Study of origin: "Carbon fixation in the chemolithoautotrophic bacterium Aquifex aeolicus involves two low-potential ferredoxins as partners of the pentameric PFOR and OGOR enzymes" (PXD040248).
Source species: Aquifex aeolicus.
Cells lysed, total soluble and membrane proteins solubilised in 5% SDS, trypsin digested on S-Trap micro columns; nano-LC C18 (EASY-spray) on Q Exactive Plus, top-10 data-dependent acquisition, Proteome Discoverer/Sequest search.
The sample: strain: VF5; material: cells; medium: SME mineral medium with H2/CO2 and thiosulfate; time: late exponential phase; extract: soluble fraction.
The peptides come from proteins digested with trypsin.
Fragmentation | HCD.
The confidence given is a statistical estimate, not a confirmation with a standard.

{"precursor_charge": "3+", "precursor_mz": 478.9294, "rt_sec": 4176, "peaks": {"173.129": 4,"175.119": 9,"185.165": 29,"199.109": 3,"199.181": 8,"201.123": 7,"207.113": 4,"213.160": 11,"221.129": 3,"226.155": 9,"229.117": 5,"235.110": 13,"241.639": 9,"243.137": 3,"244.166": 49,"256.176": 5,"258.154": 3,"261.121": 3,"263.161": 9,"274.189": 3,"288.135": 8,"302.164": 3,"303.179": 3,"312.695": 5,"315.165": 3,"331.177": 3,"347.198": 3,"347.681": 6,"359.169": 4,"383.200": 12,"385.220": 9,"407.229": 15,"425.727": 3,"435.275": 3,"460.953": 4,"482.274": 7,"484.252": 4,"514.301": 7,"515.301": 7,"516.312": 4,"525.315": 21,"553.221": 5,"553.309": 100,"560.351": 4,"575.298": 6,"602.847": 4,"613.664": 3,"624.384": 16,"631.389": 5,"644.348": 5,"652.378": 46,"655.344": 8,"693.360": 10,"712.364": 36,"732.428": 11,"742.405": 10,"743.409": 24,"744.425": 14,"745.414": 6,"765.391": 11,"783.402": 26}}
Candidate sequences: {"VREPAVAGTFYPK": "99%"}
Theoretical neutral mass: 1433.7667 Da
Bonds covered: 9 of 12
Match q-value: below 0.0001
Marked peaks: 553.309 -> b5; 244.166 -> y2; 652.378 -> b6; 712.364 -> y6; 783.402 -> y7; 525.315 -> a5; 624.384 -> a6; 407.229 -> y3; 383.200 -> y7-H2O++; 765.391 -> y7-H2O; 226.155 -> y2-H2O; 385.220 -> b3; 241.639 -> b4++; 655.344 -> y5; 482.274 -> b4; 347.681 -> y6-H2O++; 256.176 -> b2; 261.121 -> internal-YP